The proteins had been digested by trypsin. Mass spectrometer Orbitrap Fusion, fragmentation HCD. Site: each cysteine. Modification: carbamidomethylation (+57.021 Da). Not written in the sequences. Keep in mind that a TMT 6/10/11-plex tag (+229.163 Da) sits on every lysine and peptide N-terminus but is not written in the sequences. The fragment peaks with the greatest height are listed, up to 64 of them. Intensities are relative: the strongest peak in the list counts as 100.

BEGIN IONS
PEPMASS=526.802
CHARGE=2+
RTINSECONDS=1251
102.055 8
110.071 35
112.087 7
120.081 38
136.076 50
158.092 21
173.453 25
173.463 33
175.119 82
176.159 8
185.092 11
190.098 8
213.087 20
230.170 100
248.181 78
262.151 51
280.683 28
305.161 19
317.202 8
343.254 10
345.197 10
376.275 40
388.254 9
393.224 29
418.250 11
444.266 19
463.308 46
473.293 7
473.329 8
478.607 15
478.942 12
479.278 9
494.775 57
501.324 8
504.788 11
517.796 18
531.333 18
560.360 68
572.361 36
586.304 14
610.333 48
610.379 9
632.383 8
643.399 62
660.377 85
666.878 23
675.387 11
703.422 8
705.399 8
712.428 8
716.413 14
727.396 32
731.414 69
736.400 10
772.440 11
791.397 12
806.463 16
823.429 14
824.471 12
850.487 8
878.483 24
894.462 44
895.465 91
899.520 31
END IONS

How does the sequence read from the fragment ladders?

The precursor at m/z 526.802 with charge 2+ has a neutral mass of 1051.589 Da.

We read the y series from the C-terminus, starting from water plus a proton (19.018):
y1 175.119: +156.101 = R
y3 393.224: +218.105 = possibly A + F (order not shown)
y(n) 736.400: +343.176 = an unresolved gap
Step from the final y ion to the whole peptide (MH+): 316.20 = S with the terminal +229.16

Stepping through the b ions from the N-terminus, beginning from a proton (1.007):
b1 317.202: +316.195 = S with the terminal +229.16
b2 418.250: +101.048 = T
b3 531.333: +113.083 = L/I
b4 660.377: +129.044 = E
b5 731.414: +71.037 = A
b6 878.483: +147.069 = F
From the final b ion to the whole peptide (MH+ minus water): 156.10 = R

The matched peptide reads STLEAFR and has a calculated mass of 1051.586 Da. The mass differences alone cannot distinguish L from I.

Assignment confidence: 0.99
Annotated peaks: 102.055 -> Imm-E, 112.087 -> Imm-R-NH3, 120.081 -> Imm-F, 158.092 -> y1-NH3, 175.119 -> y1, 230.170 -> whole tag, 305.161 -> y2-NH3, 317.202 -> b1, 393.224 -> y3, 418.250 -> b2, 517.796 -> p-H2O 2+, 531.333 -> b3, 632.383 -> a4, 660.377 -> b4, 703.422 -> a5, 731.414 -> b5, 736.400 -> y6, 850.487 -> a6, 878.483 -> b6